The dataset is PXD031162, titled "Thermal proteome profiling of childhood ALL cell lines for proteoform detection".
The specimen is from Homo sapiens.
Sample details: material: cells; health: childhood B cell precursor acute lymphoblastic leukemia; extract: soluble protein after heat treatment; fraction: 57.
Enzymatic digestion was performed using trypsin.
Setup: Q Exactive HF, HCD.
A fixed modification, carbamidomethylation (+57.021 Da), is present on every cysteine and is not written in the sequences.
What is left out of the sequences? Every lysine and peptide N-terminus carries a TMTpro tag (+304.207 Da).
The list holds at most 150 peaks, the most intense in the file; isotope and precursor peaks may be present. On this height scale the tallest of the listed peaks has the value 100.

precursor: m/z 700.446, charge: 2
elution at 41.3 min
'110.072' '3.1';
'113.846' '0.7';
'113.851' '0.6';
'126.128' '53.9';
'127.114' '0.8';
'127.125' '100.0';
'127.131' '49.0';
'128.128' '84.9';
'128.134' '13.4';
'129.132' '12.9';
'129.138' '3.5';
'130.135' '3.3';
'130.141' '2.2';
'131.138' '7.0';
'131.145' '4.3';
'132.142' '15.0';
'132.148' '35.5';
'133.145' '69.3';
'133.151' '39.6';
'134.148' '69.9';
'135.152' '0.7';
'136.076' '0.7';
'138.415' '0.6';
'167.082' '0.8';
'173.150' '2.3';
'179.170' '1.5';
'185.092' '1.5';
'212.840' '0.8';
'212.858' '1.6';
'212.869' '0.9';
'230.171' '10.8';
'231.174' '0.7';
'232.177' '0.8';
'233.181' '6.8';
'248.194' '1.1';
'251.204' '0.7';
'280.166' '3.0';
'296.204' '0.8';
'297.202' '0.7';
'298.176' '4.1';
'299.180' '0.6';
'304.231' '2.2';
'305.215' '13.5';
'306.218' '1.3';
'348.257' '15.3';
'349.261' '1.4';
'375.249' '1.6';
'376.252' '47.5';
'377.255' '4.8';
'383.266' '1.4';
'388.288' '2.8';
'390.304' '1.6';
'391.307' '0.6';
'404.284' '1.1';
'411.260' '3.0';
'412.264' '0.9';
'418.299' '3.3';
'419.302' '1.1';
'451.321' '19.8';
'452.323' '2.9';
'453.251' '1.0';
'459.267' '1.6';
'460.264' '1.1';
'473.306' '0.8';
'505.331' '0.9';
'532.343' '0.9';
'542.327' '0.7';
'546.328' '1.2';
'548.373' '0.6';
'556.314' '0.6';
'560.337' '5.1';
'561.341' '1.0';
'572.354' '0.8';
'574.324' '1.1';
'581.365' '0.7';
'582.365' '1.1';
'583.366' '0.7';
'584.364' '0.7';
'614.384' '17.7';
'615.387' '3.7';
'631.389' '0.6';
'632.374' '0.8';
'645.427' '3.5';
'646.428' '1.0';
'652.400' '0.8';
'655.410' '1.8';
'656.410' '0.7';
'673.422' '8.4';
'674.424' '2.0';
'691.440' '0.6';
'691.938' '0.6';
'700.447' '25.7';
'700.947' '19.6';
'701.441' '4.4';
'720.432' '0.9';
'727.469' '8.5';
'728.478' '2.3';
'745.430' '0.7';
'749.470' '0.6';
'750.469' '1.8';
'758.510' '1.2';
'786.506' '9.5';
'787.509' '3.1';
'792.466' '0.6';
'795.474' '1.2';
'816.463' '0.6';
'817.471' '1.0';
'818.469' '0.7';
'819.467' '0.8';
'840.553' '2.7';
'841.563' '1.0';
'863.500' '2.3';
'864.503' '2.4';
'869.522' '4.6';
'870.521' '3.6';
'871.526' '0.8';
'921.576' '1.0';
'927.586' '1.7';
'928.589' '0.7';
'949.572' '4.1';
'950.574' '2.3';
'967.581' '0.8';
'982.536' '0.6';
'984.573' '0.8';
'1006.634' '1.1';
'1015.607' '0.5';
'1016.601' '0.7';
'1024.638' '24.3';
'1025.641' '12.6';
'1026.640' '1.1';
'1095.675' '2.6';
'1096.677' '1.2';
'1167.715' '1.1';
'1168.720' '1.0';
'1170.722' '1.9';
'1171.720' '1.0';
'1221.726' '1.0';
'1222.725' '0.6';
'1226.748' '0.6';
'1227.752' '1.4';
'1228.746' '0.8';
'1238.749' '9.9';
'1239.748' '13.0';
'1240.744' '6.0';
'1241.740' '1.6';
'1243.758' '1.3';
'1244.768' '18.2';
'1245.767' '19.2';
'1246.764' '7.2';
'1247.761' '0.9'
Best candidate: APSLLYK, probability 99%
Share of listed intensity explained: 82%
Precursor neutral mass: 1398.877 Da
Assignments: tag reporter at 127.13, tag reporter at 128.13, tag reporter at 134.15, tag reporter at 133.15, tag reporter at 126.13, tag reporter at 127.13, b1 at 376.25, tag reporter at 133.15, tag reporter at 132.15, prec(2+) at 700.45, y6 at 1024.64, y1 at 451.32, prec(2+)+i at 700.95, y2 at 614.38, a1 at 348.26, tag reporter at 132.14, tag ion at 305.22, tag reporter at 128.13, tag reporter at 129.13, y6+i at 1025.64, b5 at 786.51, y3 at 727.47, b4 at 673.42, tag reporter at 131.14, b3 at 560.34, b1+i at 377.26, tag reporter at 131.15, b6 at 949.57, int(PSL) at 298.18, y2+i at 615.39, tag reporter at 129.14, a4 at 645.43, tag reporter at 130.14, b5+i at 787.51, int(PSLL) at 411.26, int(PSL-H2O) at 280.17, y1+i at 452.32, y4 at 840.55, y3+i at 728.48, b6+i at 950.57, tag reporter at 130.14, b4+i at 674.42, b4-H2O at 655.41, y5 at 927.59, int(PS) at 185.09, a1+i at 349.26, tag ion+i at 306.22, a5 at 758.51, int(PSLLY) at 574.32, y6-H2O at 1006.63, y6+2i at 1026.64, b3+i at 561.34, y4+i at 841.56, a4+i at 646.43, a6 at 921.58, a3 at 532.34, int(PSLL)+i at 412.26, b2 at 473.31, int(PS-H2O) at 167.08, b4-H2O+i at 656.41, y5+i at 928.59, Imm-Y at 136.08, b3-H2O at 542.33, tag reporter at 135.15, int(PSL)+i at 299.18, prec-H2O(2+) at 691.44, prec-H2O(2+)+i at 691.94